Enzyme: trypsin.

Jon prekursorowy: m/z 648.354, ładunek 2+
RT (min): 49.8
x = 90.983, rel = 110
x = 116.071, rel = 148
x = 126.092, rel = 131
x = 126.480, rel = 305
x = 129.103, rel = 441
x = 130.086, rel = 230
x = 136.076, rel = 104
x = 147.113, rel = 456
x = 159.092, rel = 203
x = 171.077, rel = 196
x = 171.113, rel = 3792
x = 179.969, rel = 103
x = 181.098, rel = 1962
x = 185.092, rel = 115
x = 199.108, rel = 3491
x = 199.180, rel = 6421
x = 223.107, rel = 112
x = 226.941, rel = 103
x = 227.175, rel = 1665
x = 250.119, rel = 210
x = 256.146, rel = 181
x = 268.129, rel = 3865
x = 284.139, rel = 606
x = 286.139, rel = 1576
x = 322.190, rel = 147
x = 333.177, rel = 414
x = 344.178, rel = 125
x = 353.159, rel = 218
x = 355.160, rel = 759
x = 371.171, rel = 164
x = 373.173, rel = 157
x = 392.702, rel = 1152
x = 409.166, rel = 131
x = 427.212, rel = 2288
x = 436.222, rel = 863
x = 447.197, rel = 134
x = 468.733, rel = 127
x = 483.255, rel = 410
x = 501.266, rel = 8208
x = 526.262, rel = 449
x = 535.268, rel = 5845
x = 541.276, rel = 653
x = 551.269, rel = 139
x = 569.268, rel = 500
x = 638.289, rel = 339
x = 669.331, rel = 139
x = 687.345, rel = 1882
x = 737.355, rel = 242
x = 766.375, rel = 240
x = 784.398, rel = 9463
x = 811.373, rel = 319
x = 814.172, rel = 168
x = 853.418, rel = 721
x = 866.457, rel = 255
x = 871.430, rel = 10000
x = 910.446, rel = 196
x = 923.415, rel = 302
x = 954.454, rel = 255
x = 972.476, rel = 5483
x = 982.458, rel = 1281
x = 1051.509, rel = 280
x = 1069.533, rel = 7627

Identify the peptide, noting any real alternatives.
LIPTSPWPAGEK, probability 99%

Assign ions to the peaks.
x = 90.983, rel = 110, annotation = ?
x = 116.071, rel = 148, annotation = ?
x = 126.092, rel = 131, annotation = ?
x = 126.480, rel = 305, annotation = ?
x = 129.103, rel = 441, annotation = y1-H2O+
x = 130.086, rel = 230, annotation = y1-NH3+
x = 136.076, rel = 104, annotation = ?
x = 147.113, rel = 456, annotation = y1+
x = 159.092, rel = 203, annotation = immonium W
x = 171.077, rel = 196, annotation = ?
x = 171.113, rel = 3792, annotation = int PT-CO
x = 179.969, rel = 103, annotation = ?
x = 181.098, rel = 1962, annotation = int PT-H2O
x = 185.092, rel = 115, annotation = int SP
x = 199.108, rel = 3491, annotation = int PT
x = 199.180, rel = 6421, annotation = a2+
x = 223.107, rel = 112, annotation = ?
x = 226.941, rel = 103, annotation = ?
x = 227.175, rel = 1665, annotation = b2+
x = 250.119, rel = 210, annotation = ?
x = 256.146, rel = 181, annotation = int PW-CO
x = 268.129, rel = 3865, annotation = int PTS-H2O
x = 284.139, rel = 606, annotation = int PW
x = 286.139, rel = 1576, annotation = int PTS
x = 322.190, rel = 147, annotation = ?
x = 333.177, rel = 414, annotation = y3+
x = 344.178, rel = 125, annotation = y6++
x = 353.159, rel = 218, annotation = int SPW-H2O
x = 355.160, rel = 759, annotation = int PAGE
x = 371.171, rel = 164, annotation = int SPW
x = 373.173, rel = 157, annotation = ?
x = 392.702, rel = 1152, annotation = y7++
x = 409.166, rel = 131, annotation = ?
x = 427.212, rel = 2288, annotation = y8-H2O++
x = 436.222, rel = 863, annotation = y8++
x = 447.197, rel = 134, annotation = ?
x = 468.733, rel = 127, annotation = ?
x = 483.255, rel = 410, annotation = y5-H2O+
x = 501.266, rel = 8208, annotation = y5+
x = 526.262, rel = 449, annotation = y10-H2O++
x = 535.268, rel = 5845, annotation = y10++
x = 541.276, rel = 653, annotation = ?
x = 551.269, rel = 139, annotation = ?
x = 569.268, rel = 500, annotation = int PTSPW
x = 638.289, rel = 339, annotation = int PWPAGE
x = 669.331, rel = 139, annotation = y6-H2O+
x = 687.345, rel = 1882, annotation = y6+
x = 737.355, rel = 242, annotation = ?
x = 766.375, rel = 240, annotation = ?
x = 784.398, rel = 9463, annotation = y7+
x = 811.373, rel = 319, annotation = ?
x = 814.172, rel = 168, annotation = ?
x = 853.418, rel = 721, annotation = y8-H2O+
x = 866.457, rel = 255, annotation = ?
x = 871.430, rel = 10000, annotation = y8+
x = 910.446, rel = 196, annotation = ?
x = 923.415, rel = 302, annotation = ?
x = 954.454, rel = 255, annotation = ?
x = 972.476, rel = 5483, annotation = y9+
x = 982.458, rel = 1281, annotation = ?
x = 1051.509, rel = 280, annotation = ?
x = 1069.533, rel = 7627, annotation = y10+

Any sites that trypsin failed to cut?
Zero.

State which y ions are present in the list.
y1, y3, y5, y6, y7, y8, y9 and y10.

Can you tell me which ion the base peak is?
m/z 871.430, ion y8+, the last 8 residues (SPWPAGEK), charge 1+.